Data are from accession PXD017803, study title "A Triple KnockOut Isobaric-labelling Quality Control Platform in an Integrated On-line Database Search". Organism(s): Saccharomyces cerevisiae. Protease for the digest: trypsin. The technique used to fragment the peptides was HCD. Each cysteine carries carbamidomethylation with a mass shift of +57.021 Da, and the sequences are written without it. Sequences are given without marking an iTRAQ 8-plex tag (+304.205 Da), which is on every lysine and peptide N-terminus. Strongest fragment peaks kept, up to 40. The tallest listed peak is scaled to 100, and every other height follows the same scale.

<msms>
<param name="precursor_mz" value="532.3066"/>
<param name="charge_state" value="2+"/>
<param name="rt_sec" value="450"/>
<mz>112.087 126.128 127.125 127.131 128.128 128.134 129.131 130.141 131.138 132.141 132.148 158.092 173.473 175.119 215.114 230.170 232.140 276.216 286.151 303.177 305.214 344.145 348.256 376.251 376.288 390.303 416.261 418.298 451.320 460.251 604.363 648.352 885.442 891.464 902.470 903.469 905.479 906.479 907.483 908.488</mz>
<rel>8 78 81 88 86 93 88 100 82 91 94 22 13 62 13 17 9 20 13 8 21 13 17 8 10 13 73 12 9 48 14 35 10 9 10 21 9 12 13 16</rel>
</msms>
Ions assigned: 175.119: y1, 232.140: y2, 303.177: y3, 416.261: y4, 418.298: b1, 648.352: b3, 158.092: y1-NH3, 215.114: y2-NH3, 286.151: y3-NH3, 390.303: a1, 112.087: imm R-NH3, 305.214: intact tag
Call: IDDIAGR [secure, 99%]
Modifications: only the fixed ones; Formula: C38[13C]7H78N13[15N]O15; Mass error: +1.0 ppm; Explained intensity: 20%; Cleavages seen: 5 of 6; Protein: MICOS subunit MIC26 (MIC26, P50087); Precursor neutral mass: 1062.599 Da; Residues the ladder does not order: none